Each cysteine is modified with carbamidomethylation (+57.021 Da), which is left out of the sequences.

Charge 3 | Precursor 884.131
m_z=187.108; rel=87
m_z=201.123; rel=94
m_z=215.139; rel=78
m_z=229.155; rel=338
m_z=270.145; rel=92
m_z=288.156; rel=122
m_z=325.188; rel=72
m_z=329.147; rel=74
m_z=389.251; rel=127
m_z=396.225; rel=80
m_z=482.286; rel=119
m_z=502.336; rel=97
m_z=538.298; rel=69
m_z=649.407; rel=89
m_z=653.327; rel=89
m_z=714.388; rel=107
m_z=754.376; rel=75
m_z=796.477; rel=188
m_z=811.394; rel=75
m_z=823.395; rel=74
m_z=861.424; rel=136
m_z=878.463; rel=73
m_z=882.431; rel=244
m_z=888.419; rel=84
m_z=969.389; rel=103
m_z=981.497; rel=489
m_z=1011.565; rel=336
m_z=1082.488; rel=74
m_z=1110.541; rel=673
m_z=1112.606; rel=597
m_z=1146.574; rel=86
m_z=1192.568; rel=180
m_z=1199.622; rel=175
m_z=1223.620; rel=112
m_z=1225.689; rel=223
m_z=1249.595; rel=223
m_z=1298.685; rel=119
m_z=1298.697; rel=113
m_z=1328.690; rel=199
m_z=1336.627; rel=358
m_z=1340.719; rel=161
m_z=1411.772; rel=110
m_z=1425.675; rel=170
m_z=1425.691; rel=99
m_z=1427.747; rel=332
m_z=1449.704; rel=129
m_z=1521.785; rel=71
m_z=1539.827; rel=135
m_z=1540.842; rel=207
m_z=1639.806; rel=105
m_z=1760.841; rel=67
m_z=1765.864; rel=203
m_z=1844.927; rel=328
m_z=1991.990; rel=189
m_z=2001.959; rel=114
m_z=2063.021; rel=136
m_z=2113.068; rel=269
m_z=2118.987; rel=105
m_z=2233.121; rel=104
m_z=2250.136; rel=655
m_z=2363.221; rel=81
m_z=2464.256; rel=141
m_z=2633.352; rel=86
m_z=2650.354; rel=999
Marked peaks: 389.251 = y3 +NKK, 502.336 = y4 +L, 649.407 = y5 +F, 796.477 = y6 +F, 1011.565 = y8 +SQ, 1112.606 = y9 +T, 1225.689 = y10 +L, 1340.719 = y11 +D, 1427.747 = y12 +S, 714.388 = y12++, 1540.842 = y13 +L, 2113.068 = y19, 2250.136 = y20 +H, 2363.221 = y21 +L, 2464.256 = y22 +T, 187.108 = b2 +SV, 288.156 = b3 +T, 538.298 = b5 +LH, 653.327 = b6 +D, 754.376 = b7 +T, 811.394 = b8 +G, 882.431 = b9 +A, 981.497 = b10 +V, 1110.541 = b11 +E, 1223.620 = b12 +L, 1425.691 = b14 +SD, 1639.806 = b16 +LT, 2001.959 = b19 +SQF, 2233.121 = y20-NH3, 270.145 = b3-H2O, 878.463 = p-NH3+++, 201.123 = int. VT, 215.139 = int. TL
Matches:
1. SVTLHDTGAVELSDLTSQFFLNKK	99%
Mods: none
Molecular formula: C118H188N30O39
Monoisotopic mass: 2649.3650 Da
Explained intensity: 55%
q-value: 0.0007
Order not shown by the fragments: S1-V2, S17-Q18, N22-K24

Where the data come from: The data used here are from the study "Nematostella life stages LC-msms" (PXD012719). The sample under study is from Nematostella vectensis. The proteins were cleaved with trypsin. MS used: Q Exactive. Fragments with a clear isotope pattern were recalculated as singly charged ions.